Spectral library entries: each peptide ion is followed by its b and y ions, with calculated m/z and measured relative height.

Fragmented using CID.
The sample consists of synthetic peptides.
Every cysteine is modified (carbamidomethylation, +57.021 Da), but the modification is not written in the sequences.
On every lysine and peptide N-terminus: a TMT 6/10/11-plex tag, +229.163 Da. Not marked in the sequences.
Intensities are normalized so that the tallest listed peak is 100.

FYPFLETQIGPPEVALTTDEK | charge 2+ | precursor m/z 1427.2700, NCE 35
505.318 23 y2
540.302 21 b2
620.345 4 y3
637.355 2 b3
714.893 1 y11^2+
721.393 7 y4
784.423 13 b4
822.441 12 y5
897.507 16 b5
935.525 11 y6
979.020 2 y16^2+
1006.562 15 y7
1026.550 28 b6
1035.562 2 y17^2+
1105.630 13 y8
1109.096 2 y18^2+
1127.597 18 b7
1157.623 5 y19^2+
1234.673 7 y9
1239.154 7 y20^2+
1255.656 54 b8
1331.726 15 y10
1368.740 66 b9
1428.778 9 y11
1485.800 100 y12
1522.814 2 b11
1598.884 23 y13
1726.943 5 y14
1748.910 5 b13
1827.990 13 y15
1847.978 7 b14
1919.015 5 b15
1957.033 8 y16

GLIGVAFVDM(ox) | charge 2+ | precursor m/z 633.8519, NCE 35
281.080 46 y2
380.149 27 y3
400.276 3 b2
513.360 16 b3
527.217 40 y4
570.381 3 b4
598.254 48 y5
669.450 59 b5
697.323 2 y6
740.487 55 b6
754.344 14 y7
867.428 3 y8
887.555 62 b7
986.624 100 b8
1101.651 22 b9

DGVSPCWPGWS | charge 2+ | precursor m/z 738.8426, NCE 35
292.129 4 y2
446.203 60 y4
501.287 10 b3
588.319 21 b4
632.283 6 y5
845.402 9 b6
889.366 12 y7
976.398 5 y8
1031.482 100 b7
1185.556 7 b9

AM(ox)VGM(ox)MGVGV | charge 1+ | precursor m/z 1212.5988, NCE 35
448.243 7 b2
547.311 13 b3
604.333 8 b4
751.368 15 b5
765.363 2 y8
882.409 24 b6
912.399 5 y9
939.430 18 b7
1038.498 100 b8
1095.520 28 b9

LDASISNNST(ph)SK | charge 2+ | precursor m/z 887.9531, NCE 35
343.254 14 b1
376.276 68 y1
458.281 92 b2
463.308 100 y2
529.318 23 b3
580.281 5 y8^2+
616.350 29 b4
623.798 5 y9^2+
644.322 14 y3
659.316 14 y10^2+
729.434 68 b5
731.354 14 y4
816.466 43 b6
845.397 22 y5
930.509 31 b7
959.440 12 y6
1044.552 23 b8
1046.472 28 y7
1131.584 17 b9
1159.556 22 y8
1246.588 14 y9
1312.598 3 b10
1317.625 42 y10
1399.630 9 b11
1432.652 9 y11